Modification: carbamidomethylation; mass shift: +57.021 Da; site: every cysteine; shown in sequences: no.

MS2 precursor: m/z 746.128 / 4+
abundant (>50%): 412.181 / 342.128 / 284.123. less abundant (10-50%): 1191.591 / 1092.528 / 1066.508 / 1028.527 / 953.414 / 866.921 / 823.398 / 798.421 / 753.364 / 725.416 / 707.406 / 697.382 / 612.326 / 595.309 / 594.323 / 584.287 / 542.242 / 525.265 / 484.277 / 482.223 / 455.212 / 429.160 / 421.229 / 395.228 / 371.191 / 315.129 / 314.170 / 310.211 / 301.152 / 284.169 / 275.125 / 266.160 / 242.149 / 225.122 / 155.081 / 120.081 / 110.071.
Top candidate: LQAELGIPGEQISPEDIVFM(ox)TIYHHK [0.90]
PTMs: oxidation on M20; Chemical formula: C135H209N33O41S; Calculated monoisotopic mass: 2980.5004 Da; Intensity explained: 83%; Protein: Isopentenyl-diphosphate delta-isomerase 2 (IDI2, Q9BXS1); Protein's organism: Homo sapiens; Precursor neutral mass: 2980.483 Da; Order taken from the database: L1-Q2, A3-G6, P8-I12, P14-I17, F19-M20, H25-K26
Marked peaks:
immonium H	110.071
immonium F	120.081
int. PG	155.081
b2-NH3	225.122
b2	242.149
y2-H2O	266.160
int. HH	275.125
int. PGE	284.123
y2	284.169
int. AEL	314.170
int. GEQ	315.129
int. PED	342.128
int. EQI	371.191
int. PGEQ	412.181
y3	421.229
int. SPED	429.160
int. PEDI	455.212
int. PGEQI	525.265
y4	584.287
b6-H2O	594.323
b6-NH3	595.309
b6	612.326
y5	697.382
b7-H2O	707.406
b7	725.416
y6	798.421
y13^2	823.398
y14^2	866.921
y8-CH4SO	1028.527
y8	1092.528
y9	1191.591

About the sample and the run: The sample material stems from Homo sapiens. Proteolytic enzyme: trypsin. Fragmentation type: HCD.